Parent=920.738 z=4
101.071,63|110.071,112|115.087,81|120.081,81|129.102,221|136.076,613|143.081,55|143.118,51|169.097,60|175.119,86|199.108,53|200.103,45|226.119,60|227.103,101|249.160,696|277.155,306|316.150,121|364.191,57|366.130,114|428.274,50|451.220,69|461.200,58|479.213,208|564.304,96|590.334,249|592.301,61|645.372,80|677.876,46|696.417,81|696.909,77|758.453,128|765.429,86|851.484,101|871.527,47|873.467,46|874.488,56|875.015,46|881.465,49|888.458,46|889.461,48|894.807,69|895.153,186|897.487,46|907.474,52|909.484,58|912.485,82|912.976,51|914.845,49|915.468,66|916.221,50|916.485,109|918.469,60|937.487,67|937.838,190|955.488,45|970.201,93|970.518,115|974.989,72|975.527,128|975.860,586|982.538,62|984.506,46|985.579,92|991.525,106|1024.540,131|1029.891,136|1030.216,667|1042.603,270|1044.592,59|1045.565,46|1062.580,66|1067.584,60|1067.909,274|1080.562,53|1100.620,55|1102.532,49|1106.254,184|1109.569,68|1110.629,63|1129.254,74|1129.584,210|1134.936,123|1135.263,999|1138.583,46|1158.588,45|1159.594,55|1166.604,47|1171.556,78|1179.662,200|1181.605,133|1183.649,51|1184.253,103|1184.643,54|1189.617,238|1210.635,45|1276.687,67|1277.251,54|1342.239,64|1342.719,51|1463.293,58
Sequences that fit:
* IYSDLYNQMTAFSLREKLDLVHGNILNAITAR 99%
PTMs: none | Chemical formula: C164H263N45O49S | Calculated monoisotopic mass: 3678.9192 Da | Share of listed intensity explained: 62% | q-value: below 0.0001 | Protein's organism: Akkermansia muciniphila | Observed mass: 3678.923 Da
Fragment assignments:
* 101.071 = immonium Q
* 110.071 = immonium H
* 120.081 = immonium F
* 136.076 = immonium Y
* 175.119 = y1
* 249.160 = a2
* 277.155 = b2
* 316.150 = internal-SDL
* 364.191 = b3
* 366.130 = internal-YSD
* 451.220 = a4
* 461.200 = b4-H2O
* 479.213 = b4
* 564.304 = a5
* 590.334 = y11^2+
* 592.301 = b5
* 645.372 = y6
* 696.417 = y13^2+
* 758.453 = y7
* 851.484 = y23^3+
* 871.527 = y8
* 895.153 = y24^3+
* 916.485 = parent-NH3^4+
* 937.838 = y25^3+
* 975.860 = y26^3+
* 985.579 = y9
* 1030.216 = y27^3+
* 1042.603 = y10
* 1067.909 = y28^3+
* 1106.254 = y29^3+
* 1135.263 = y30^3+
* 1179.662 = y11
* 1189.617 = y31^3+
* 1342.239 = y24^2+
* 1463.293 = y26^2+

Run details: Organism(s): Akkermansia muciniphila ATCC BAA-835. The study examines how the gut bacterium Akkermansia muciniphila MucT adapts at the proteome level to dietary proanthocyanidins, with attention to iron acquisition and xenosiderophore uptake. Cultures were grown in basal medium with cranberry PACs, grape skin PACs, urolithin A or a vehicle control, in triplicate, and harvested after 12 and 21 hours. The sample: strain: MucT (ATCC BAA-835); material: cells; medium: basal medium; treatment: vehicle control; time: 21 h. Protease for the digest: trypsin. Instrument: Orbitrap Exploris 480 (fragmentation by HCD).